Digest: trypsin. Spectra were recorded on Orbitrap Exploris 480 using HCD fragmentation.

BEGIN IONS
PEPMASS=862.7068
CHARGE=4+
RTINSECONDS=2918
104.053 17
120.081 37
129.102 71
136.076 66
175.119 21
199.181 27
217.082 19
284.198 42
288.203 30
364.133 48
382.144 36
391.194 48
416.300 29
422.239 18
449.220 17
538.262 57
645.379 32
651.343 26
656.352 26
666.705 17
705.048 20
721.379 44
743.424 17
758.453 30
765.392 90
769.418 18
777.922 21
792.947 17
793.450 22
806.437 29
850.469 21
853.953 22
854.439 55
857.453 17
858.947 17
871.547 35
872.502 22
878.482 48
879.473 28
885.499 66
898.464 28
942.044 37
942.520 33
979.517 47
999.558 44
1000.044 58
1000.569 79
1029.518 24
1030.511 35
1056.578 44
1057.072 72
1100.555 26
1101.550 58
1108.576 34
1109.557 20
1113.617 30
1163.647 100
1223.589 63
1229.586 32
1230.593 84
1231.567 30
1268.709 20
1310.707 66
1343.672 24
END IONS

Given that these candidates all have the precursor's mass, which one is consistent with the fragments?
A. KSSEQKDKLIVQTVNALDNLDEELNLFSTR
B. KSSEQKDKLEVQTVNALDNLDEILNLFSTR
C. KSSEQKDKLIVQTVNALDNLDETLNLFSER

KSSEQKDKLIVQTVNALDNLDETLNLFSER (C). Matching the b and y ions to the spectrum gives 12 for A, 2 for B and 17 for C.

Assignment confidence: near certain, 99%
Marked peaks: {"765.392": "y6", "1057.072": "b19(2+) M+1", "885.499": "b16(2+)", "1223.589": "y10", "538.262": "y4", "391.194": "y3", "878.482": "y7", "979.517": "y8", "1056.578": "b19(2+)", "999.558": "b18(2+)", "120.081": "F immonium", "942.044": "b17(2+)", "1108.576": "y9", "651.343": "y5", "793.450": "b14(2+) M+1", "175.119": "y1", "743.424": "b13(2+)", "792.947": "b14(2+)", "666.705": "b18(3+)", "857.453": "b23(3+)"}
Probably mixed in: MSYIEAMELAYFGAK [z=2] - b3 382.144, y4 422.239, y9 1029.518, y10 1100.555, y11 1229.586